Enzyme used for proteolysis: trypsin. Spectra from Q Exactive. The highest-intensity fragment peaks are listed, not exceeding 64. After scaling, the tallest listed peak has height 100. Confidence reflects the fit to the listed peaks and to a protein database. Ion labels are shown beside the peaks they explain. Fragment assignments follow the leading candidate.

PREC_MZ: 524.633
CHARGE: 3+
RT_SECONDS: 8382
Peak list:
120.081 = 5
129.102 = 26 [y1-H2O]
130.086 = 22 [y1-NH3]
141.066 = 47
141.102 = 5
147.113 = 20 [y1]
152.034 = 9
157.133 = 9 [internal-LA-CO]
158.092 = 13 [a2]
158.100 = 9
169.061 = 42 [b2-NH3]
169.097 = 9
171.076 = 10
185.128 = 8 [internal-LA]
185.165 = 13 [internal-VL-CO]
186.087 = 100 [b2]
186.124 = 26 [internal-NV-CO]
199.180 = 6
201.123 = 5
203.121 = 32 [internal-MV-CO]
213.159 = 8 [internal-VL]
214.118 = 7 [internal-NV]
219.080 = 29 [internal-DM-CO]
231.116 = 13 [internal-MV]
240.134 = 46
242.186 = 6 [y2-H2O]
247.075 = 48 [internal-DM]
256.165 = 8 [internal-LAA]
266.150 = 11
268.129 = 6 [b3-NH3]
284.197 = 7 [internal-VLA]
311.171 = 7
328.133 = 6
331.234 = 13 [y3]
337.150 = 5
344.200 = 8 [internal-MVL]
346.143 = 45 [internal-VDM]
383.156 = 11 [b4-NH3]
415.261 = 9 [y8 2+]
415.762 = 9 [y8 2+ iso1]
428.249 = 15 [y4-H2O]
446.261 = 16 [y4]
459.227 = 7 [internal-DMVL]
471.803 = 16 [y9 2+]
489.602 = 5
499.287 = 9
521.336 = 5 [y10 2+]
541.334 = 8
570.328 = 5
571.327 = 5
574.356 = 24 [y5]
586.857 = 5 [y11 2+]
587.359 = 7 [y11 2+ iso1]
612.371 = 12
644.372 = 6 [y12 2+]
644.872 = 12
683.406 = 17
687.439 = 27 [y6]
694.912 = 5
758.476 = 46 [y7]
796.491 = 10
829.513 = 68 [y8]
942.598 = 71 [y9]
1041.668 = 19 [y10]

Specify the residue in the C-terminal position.
Residue: lysine (K).

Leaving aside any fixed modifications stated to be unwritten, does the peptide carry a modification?
No.

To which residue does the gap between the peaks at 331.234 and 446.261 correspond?
Here the gap is 115.027, a match for aspartate (D) with its residue mass of 115.027.

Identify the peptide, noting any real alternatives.
ANVDMVLAALKDALK (prob. 99%)

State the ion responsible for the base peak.
The ion b2 gives the peak at m/z 186.087; it corresponds to the first 2 residues (AN), charge 1+.

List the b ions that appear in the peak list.
b2.

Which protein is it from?
Alanine--glyoxylate aminotransferase (A0A8C4I0Z6), residues 398 to 412; number of other genes with the same peptide: 4.